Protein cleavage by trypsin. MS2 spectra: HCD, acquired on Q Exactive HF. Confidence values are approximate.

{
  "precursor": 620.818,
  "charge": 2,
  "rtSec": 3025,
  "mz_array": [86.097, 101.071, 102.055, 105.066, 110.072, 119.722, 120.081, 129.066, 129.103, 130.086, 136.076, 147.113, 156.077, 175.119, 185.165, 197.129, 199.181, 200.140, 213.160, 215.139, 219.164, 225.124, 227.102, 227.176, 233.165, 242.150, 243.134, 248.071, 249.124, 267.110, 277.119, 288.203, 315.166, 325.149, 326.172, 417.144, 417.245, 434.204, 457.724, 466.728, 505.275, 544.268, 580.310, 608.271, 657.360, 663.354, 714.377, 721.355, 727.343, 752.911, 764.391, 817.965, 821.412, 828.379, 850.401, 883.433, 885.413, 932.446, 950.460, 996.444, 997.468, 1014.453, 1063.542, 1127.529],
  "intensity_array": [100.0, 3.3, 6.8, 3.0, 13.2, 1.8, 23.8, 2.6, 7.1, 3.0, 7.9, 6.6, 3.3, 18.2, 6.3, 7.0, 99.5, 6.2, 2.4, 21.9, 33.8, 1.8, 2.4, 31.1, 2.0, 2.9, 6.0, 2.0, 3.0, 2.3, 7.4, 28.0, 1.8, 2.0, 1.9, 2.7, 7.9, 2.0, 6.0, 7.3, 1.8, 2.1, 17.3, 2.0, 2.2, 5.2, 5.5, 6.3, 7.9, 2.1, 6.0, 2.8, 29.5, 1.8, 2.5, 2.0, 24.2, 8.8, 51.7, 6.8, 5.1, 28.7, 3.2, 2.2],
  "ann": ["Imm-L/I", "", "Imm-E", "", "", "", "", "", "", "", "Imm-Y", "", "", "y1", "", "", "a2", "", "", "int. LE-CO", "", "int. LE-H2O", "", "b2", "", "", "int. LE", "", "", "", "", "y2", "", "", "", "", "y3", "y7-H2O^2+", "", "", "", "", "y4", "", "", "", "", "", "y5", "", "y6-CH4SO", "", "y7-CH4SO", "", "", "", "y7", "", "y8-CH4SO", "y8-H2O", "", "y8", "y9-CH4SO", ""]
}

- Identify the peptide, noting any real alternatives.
  LLEGTM[+15.9949]YELR (confident)

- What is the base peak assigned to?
  m/z 86.097 is assigned as Imm-L/I, that is, the immonium ion of leucine or isoleucine.